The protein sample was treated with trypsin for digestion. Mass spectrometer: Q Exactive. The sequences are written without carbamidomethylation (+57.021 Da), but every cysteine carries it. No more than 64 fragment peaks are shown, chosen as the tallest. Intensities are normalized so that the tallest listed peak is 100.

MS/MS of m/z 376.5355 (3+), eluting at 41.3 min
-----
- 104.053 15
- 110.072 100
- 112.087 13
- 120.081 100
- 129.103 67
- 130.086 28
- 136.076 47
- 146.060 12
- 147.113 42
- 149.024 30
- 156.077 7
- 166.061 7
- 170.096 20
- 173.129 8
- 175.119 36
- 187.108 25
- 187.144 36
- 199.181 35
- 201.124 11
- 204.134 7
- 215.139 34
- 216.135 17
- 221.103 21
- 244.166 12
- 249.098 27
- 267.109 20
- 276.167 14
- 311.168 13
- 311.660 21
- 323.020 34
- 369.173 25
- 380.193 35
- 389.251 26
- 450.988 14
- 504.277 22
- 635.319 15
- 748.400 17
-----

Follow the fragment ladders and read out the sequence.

The neutral mass is 1126.585 Da for the 3+ precursor at m/z 376.5355.

Take water plus a proton (19.018) as the start and read the y series from the C-terminus:
y1 175.119: +156.101 = R
y2 276.167: +101.048 = T
y3 389.251: +113.084 = L/I
y4 504.277: +115.026 = D
y5 635.319: +131.042 = M
y6 748.400: +113.081 = L/I
Step from the last y ion to MH+: 379.19 = residues not identified by this step

These steps get as far as [379.19]LMDLTR, leaving the gaps open. L is written for L/I.

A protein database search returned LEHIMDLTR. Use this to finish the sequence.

LEH accounts for the 379.19 gap (calc. 379.186).
The whole peptide comes to 1126.580 Da, against 1126.585 measured.

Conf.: 0.99
Marked peaks:
mz,ion
110.072,immonium H
175.119,y1
380.193,b3
215.139,a2
389.251,y3
504.277,y4
748.400,y6
635.319,y5
104.053,immonium M
276.167,y2
112.087,immonium R-NH3